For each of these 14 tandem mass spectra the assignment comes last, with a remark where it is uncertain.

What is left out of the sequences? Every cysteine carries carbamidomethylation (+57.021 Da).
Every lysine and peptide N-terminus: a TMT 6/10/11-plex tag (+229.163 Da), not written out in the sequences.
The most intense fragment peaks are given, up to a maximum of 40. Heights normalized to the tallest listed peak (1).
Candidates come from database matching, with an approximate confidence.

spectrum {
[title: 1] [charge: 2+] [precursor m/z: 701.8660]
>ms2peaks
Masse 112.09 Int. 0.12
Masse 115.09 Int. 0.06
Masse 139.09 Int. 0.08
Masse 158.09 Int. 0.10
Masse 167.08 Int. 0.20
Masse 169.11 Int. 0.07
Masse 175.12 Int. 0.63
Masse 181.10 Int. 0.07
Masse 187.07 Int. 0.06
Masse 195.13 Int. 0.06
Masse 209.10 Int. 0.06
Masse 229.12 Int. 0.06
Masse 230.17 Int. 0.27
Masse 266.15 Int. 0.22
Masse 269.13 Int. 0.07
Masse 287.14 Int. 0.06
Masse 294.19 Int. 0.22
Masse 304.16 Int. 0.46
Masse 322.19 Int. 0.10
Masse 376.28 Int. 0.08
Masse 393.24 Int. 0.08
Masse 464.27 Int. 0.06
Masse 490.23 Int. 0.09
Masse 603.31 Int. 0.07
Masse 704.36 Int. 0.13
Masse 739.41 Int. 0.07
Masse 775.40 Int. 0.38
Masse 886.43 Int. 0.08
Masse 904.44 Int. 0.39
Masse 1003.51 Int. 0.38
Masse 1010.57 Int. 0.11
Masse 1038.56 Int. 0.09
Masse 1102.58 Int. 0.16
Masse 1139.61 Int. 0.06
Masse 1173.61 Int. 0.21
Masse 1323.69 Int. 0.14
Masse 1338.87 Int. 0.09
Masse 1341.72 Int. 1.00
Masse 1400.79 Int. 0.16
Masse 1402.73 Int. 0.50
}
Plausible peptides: no peptide assigned

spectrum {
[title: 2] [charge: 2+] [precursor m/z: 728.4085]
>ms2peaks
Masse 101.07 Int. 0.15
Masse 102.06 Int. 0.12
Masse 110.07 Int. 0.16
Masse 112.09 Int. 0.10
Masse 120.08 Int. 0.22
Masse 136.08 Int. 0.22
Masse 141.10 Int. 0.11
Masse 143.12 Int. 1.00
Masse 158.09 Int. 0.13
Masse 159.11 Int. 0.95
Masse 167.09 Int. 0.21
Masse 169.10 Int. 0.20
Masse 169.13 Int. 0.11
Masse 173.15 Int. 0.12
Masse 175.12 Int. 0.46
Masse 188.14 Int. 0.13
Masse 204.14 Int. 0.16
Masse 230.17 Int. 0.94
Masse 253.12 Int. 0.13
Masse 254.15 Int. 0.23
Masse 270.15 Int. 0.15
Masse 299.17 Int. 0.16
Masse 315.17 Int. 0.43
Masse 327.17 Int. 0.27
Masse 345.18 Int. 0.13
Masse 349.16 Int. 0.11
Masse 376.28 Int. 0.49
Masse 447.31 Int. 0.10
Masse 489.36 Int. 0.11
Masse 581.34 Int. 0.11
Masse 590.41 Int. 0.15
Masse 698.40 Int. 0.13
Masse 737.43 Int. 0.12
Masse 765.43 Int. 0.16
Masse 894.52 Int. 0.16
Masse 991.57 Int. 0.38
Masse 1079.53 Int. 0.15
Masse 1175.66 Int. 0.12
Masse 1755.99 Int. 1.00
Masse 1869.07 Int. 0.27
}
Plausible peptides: unassigned

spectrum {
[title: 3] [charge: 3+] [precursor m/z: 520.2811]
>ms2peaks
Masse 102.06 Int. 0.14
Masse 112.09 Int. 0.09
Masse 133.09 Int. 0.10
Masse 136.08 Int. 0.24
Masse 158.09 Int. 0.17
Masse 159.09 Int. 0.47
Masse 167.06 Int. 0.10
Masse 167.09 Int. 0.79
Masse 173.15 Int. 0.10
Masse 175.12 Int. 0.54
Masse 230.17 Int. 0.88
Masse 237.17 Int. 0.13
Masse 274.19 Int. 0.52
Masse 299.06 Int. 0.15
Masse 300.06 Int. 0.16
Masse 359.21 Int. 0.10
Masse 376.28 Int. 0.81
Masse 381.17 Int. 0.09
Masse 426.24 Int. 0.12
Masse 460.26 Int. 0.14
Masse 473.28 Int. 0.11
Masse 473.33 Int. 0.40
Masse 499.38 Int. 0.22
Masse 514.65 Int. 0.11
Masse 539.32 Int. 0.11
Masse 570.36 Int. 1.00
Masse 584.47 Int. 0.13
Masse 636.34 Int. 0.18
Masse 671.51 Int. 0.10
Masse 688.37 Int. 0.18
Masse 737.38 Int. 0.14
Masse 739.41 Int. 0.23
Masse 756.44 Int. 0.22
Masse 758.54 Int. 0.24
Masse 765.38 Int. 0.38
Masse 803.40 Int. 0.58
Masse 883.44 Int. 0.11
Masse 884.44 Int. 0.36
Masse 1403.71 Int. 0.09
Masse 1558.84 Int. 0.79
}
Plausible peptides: no confident match

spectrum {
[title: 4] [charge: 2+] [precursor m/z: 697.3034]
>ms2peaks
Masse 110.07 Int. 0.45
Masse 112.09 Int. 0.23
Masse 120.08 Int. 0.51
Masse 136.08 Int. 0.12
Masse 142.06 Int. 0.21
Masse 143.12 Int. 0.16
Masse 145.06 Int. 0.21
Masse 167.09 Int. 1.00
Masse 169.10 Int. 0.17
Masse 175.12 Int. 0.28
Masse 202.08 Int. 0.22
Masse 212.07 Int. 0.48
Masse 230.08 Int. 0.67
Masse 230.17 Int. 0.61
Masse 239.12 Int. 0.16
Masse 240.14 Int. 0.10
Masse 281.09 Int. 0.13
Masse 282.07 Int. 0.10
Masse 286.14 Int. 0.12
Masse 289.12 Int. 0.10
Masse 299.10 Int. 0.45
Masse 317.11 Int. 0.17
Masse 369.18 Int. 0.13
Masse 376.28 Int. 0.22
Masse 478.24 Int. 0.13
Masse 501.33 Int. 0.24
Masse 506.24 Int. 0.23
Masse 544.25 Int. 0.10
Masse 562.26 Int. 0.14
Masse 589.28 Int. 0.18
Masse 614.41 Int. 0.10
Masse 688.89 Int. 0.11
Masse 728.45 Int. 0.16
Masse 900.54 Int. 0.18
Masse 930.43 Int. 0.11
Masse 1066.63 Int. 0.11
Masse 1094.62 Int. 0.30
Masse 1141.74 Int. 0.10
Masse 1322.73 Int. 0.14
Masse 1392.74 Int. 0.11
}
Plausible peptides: no confident match

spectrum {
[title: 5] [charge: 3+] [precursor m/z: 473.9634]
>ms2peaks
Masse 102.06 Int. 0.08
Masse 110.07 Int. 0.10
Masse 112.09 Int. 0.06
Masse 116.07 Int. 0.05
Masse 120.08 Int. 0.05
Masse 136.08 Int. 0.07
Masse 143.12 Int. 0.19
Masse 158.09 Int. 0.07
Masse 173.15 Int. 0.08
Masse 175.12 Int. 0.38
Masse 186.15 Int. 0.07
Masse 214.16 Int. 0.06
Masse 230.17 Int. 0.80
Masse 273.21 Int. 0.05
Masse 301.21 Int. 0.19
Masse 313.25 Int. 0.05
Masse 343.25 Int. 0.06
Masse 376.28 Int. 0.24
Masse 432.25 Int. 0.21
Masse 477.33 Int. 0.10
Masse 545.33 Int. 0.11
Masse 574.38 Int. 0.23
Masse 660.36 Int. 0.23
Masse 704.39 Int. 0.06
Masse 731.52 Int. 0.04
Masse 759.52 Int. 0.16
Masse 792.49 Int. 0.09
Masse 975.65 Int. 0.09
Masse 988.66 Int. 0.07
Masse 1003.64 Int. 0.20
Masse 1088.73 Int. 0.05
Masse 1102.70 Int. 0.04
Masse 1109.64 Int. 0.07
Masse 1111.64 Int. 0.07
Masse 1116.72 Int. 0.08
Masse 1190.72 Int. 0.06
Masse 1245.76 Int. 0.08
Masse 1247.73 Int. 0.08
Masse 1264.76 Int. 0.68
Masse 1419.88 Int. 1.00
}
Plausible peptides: {"TAKPFLER": "70%"}
Peak annotations:
* 102.06 = immonium E
* 112.09 = immonium R-NH3
* 120.08 = immonium F
* 158.09 = y1-NH3
* 175.12 = y1
* 230.17 = cleaved tag
* 545.33 = y7^2+
* 731.52 = a3
* 759.52 = b3
* 975.65 = a5
* 1003.64 = b5
* 1088.73 = a6
* 1116.72 = b6
* 1245.76 = b7
* 1419.88 = p

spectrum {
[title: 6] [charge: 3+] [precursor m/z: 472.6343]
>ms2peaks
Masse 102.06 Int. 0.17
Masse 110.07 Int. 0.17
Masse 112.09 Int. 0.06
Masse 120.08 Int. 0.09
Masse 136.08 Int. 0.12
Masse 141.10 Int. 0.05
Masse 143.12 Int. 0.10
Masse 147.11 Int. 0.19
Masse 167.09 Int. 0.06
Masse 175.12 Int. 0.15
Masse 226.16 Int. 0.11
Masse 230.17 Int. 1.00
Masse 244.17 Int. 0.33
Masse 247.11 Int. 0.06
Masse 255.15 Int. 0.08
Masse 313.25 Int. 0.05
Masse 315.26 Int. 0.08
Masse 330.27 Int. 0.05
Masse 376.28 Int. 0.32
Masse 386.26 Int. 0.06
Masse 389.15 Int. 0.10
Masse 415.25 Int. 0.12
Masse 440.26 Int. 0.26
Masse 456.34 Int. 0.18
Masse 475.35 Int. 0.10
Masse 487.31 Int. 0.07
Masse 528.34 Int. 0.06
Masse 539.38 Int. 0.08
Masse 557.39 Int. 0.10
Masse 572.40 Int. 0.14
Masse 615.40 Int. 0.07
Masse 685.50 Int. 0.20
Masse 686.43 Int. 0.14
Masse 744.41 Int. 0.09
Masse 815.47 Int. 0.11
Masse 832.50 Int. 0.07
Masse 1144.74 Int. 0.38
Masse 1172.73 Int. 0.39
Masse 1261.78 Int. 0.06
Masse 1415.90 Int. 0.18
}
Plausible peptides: {"LLTTIPGDK": "30%"}
Peak annotations:
* 230.17 = cleaved tag
* 315.26 = a1
* 376.28 = y1
* 456.34 = b2
* 539.38 = b3-H2O
* 557.39 = b3

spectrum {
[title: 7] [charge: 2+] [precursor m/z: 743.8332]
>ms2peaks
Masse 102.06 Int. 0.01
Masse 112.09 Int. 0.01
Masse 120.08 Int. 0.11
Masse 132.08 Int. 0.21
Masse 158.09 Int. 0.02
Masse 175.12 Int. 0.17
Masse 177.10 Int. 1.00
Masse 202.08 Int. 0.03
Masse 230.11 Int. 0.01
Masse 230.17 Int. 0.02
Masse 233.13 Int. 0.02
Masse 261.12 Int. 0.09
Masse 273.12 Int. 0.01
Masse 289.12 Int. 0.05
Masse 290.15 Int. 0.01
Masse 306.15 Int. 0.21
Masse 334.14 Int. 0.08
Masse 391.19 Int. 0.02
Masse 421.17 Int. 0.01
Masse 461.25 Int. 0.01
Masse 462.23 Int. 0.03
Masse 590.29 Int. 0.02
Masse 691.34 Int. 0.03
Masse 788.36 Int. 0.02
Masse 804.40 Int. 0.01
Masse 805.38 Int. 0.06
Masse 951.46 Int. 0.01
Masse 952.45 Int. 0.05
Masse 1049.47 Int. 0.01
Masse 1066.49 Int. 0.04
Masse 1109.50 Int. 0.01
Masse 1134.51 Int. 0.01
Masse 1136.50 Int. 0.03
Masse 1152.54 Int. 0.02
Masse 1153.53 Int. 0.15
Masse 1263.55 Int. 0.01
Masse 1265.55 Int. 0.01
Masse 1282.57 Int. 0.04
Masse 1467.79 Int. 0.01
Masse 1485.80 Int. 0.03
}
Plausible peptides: none found

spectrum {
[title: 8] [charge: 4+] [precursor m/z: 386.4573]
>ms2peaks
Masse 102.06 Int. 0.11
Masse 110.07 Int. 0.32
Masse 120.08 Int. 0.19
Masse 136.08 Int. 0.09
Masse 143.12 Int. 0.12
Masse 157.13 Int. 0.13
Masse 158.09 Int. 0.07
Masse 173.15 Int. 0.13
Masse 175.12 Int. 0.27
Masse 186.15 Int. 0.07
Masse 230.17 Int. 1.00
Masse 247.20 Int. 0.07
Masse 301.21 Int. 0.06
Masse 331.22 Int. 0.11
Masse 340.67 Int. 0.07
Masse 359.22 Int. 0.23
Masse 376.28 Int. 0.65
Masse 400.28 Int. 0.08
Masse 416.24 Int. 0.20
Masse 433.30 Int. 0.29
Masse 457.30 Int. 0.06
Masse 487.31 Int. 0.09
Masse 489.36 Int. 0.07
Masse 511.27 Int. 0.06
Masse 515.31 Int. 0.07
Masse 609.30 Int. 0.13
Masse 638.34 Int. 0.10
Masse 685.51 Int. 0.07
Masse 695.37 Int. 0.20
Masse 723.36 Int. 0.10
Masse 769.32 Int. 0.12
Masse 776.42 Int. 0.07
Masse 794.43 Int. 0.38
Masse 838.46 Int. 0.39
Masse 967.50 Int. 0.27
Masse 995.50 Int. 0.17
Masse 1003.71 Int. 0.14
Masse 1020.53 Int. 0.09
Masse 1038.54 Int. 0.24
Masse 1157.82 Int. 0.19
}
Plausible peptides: not identified

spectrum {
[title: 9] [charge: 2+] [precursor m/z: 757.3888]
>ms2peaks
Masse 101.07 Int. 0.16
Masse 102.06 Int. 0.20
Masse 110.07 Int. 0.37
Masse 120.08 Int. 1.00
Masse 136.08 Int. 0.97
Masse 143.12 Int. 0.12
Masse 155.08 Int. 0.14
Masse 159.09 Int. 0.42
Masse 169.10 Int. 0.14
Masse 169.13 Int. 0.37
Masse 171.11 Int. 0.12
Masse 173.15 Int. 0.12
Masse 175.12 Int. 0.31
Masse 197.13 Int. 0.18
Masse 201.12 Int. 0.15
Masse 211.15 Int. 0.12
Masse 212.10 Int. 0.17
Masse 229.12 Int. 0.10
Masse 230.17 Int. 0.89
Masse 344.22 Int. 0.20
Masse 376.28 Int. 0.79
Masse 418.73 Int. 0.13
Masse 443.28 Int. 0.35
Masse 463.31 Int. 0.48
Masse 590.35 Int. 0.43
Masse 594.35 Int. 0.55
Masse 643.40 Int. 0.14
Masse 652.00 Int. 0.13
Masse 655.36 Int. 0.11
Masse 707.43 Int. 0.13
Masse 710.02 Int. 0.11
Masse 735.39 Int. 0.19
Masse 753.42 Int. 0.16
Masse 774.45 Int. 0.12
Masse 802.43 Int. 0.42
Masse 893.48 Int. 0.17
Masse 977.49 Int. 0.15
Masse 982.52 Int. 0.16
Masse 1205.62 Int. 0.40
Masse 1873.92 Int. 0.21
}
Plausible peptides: not identified

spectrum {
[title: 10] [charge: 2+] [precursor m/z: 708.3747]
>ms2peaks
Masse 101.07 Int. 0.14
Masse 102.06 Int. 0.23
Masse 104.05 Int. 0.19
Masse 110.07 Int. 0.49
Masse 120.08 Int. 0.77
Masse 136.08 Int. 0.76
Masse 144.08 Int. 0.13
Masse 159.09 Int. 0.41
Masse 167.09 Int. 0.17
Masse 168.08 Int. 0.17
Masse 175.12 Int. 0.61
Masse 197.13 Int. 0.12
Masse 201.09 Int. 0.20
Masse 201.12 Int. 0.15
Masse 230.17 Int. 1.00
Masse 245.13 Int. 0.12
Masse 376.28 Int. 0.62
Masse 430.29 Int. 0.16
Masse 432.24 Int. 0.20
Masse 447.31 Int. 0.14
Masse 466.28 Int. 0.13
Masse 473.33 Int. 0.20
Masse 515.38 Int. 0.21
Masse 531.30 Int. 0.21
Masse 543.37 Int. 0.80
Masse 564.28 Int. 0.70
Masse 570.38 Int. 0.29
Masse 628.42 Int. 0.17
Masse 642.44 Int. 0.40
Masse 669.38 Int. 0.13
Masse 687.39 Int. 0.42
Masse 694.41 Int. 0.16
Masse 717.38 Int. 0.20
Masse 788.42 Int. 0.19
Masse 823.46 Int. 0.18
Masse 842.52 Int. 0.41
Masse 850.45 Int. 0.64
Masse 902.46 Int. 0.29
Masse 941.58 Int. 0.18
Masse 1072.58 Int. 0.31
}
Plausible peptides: unidentified

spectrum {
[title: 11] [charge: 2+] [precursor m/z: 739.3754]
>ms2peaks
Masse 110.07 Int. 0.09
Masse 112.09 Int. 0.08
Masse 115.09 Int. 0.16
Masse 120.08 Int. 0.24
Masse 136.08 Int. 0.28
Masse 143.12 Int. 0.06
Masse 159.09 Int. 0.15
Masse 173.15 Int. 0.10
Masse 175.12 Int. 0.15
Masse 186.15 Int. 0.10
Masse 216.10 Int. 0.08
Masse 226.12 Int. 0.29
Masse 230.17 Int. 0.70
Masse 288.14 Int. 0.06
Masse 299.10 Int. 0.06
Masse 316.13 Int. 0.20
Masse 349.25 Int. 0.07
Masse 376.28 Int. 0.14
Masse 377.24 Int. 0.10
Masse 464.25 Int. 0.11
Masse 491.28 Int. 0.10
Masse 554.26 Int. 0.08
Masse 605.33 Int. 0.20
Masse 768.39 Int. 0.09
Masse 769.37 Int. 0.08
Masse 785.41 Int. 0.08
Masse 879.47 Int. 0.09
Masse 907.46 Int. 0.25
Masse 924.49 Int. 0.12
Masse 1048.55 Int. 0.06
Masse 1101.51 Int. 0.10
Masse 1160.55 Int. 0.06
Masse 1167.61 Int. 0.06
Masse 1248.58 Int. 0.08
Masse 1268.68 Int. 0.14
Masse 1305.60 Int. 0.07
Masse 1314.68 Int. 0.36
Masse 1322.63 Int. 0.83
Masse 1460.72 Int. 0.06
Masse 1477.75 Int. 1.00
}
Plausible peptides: not identified

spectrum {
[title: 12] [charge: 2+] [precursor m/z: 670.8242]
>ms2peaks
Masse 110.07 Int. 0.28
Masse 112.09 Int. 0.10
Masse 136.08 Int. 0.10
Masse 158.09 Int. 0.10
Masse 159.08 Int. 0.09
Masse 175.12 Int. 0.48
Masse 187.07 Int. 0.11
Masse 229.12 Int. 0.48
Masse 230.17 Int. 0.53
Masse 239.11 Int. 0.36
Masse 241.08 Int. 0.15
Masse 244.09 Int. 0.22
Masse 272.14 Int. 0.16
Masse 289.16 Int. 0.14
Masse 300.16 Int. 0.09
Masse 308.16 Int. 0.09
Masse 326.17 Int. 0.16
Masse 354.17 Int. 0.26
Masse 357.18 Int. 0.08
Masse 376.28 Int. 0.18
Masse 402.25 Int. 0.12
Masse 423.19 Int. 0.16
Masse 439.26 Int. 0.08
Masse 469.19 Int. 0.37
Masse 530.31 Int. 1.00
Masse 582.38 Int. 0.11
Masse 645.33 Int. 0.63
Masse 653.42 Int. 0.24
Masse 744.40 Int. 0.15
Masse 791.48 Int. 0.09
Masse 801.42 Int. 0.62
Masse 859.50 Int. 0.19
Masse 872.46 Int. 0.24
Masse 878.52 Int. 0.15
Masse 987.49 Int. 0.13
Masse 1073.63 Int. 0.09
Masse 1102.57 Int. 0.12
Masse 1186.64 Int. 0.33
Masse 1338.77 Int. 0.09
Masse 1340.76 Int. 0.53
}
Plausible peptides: no confident match

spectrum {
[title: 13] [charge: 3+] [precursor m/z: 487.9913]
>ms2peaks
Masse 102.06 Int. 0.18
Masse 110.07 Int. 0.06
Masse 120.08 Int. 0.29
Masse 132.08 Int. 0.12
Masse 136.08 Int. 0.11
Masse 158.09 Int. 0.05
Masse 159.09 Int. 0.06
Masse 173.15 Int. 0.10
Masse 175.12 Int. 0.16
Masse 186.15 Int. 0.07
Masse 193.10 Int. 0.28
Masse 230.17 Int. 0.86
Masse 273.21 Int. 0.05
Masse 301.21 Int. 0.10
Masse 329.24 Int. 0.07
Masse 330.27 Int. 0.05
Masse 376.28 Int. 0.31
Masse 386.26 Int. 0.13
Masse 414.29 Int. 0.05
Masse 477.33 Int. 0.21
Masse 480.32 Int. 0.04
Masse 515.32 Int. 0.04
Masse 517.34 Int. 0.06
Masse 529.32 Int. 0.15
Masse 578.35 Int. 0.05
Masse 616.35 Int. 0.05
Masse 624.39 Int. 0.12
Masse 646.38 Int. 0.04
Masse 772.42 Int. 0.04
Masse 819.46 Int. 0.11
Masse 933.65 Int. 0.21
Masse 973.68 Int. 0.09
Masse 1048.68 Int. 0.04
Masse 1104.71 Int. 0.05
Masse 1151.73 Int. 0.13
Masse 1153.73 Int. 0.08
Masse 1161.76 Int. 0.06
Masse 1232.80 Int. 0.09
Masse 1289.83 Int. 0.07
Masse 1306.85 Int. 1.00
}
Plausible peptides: {"AVSELKK": "35%", "TGEVLKK": "10%"}
More than one sequence is compatible with the scan.
Peak annotations, assuming the first:
* 102.06 = immonium E
* 230.17 = cleaved tag
* 273.21 = a1
* 301.21 = b1
* 376.28 = y1
* 616.35 = b4
* 1161.76 = y6

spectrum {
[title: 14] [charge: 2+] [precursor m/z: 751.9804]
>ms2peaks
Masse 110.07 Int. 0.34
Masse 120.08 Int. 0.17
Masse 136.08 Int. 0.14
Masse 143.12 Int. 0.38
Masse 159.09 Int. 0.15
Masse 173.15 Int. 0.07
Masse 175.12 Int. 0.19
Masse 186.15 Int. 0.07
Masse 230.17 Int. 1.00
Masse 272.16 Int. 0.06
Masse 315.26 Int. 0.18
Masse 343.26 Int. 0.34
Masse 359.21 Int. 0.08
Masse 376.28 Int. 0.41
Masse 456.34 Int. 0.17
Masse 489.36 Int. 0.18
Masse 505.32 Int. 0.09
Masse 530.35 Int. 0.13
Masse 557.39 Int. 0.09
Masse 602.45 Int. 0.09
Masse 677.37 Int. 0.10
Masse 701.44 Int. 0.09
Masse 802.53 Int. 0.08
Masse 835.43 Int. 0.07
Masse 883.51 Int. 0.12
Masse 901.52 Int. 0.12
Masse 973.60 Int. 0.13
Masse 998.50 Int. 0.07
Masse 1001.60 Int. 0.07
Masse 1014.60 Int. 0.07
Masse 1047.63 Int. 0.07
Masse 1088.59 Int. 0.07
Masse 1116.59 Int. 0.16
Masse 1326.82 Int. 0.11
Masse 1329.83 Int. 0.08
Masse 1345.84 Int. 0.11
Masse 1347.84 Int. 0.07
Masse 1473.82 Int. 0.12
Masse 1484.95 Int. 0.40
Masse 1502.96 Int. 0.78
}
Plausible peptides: unidentified

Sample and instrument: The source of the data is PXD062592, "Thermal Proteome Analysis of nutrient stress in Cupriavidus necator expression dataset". The sample derives from Cupriavidus necator H16. Digested with trypsin. Mass spectrometer: Q Exactive. Peaks come from MaxQuant's processed lists, in which most multiply charged fragments are given as 1+.